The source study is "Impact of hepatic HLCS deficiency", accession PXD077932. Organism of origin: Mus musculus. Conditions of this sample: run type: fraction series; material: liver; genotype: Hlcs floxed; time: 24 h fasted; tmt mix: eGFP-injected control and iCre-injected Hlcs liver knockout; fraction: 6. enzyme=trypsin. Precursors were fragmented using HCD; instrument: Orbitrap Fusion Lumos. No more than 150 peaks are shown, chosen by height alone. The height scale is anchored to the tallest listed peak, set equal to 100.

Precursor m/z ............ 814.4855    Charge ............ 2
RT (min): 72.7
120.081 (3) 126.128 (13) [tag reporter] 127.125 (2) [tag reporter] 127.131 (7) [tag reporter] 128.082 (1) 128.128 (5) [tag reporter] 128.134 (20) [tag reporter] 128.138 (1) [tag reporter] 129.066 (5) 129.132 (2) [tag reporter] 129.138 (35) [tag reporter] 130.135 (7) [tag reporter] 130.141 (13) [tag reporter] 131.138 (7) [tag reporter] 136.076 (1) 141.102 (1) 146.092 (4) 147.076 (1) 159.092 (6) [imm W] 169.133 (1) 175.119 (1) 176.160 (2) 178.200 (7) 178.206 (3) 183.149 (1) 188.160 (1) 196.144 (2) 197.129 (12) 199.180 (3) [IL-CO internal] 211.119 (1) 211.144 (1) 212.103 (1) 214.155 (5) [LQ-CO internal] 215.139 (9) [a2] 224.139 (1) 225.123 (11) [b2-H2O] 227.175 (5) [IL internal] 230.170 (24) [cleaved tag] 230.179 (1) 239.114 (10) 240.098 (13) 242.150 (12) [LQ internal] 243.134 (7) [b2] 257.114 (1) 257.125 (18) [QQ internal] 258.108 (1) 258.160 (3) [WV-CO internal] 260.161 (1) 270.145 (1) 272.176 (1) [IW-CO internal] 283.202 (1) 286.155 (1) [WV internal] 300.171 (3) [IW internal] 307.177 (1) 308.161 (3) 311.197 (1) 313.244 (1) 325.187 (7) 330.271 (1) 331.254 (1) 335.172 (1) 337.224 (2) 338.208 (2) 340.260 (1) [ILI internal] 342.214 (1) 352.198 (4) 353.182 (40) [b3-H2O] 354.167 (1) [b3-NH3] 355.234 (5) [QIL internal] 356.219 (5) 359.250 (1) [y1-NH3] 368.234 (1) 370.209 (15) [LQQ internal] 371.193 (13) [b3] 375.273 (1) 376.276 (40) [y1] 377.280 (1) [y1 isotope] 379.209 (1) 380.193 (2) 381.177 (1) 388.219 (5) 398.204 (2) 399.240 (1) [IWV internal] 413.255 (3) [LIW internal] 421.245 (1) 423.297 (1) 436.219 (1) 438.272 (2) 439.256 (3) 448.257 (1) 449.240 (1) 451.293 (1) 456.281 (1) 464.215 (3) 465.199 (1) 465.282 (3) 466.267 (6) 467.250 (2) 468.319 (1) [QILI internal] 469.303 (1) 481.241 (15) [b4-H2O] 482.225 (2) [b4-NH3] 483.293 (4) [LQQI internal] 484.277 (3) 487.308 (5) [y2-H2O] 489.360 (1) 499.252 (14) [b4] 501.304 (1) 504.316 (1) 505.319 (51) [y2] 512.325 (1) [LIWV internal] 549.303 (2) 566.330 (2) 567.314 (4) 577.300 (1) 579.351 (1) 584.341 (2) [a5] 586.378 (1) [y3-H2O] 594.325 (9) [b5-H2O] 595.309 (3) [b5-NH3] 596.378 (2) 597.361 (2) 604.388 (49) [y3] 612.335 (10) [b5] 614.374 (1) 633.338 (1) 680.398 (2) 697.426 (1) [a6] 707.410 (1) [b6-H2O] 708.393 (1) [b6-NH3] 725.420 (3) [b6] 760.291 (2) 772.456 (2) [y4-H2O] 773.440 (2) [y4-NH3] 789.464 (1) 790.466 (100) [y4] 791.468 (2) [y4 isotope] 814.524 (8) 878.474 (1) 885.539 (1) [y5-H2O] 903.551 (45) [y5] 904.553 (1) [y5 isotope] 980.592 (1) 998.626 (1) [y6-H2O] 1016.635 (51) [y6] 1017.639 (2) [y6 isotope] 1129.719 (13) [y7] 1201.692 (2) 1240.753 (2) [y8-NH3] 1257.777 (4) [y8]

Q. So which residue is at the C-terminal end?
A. K (lysine).

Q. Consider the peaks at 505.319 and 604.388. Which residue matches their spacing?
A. Difference 99.069, in line with valine (V) (residue mass 99.068).

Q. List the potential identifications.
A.
1. ELQQILIWVEK[TMT6plex] (prob. 0.99)

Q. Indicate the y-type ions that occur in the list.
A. y1, y2, y3, y4, y5, y6, y7 and y8.